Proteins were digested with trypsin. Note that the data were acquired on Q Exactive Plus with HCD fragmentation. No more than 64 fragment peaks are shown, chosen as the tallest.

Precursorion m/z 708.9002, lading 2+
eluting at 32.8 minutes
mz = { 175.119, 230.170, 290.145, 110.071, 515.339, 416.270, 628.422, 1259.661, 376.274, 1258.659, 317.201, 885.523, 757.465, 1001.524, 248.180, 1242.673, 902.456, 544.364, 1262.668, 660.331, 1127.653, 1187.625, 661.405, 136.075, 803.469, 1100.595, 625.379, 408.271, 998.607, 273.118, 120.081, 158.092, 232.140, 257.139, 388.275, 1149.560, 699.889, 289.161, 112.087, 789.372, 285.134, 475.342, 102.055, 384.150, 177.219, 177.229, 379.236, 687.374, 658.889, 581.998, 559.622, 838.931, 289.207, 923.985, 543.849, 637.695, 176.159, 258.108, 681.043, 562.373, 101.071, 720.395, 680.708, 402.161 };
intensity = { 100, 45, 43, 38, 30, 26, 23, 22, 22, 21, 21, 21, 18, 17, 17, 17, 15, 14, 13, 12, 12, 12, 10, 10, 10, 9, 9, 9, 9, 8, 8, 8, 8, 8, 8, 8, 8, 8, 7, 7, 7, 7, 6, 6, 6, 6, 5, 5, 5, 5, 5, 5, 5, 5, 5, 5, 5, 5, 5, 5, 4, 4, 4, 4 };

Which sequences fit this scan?
* [TMT6plex]-SVVIEQIEDR (confidence 99%)

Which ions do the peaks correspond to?
  101.071 Imm-Q
  102.055 Imm-E
  112.087 Imm-R-NH3
  158.092 y1-NH3
  175.119 y1
  230.170 cleaved tag
  258.108 int(EQ)
  273.118 y2-NH3
  289.207 a1
  290.145 y2
  317.201 b1
  388.275 a2
  402.161 y3-NH3
  416.270 b2
  515.339 b3
  628.422 b4
  660.331 y5
  699.889 precursor-H2O 2+
  757.465 b5
  789.372 y6
  885.523 b6
  902.456 y7
  998.607 b7
  1001.524 y8
  1100.595 y9
  1127.653 b8
  1242.673 b9

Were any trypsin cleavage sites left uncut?
Count: 0.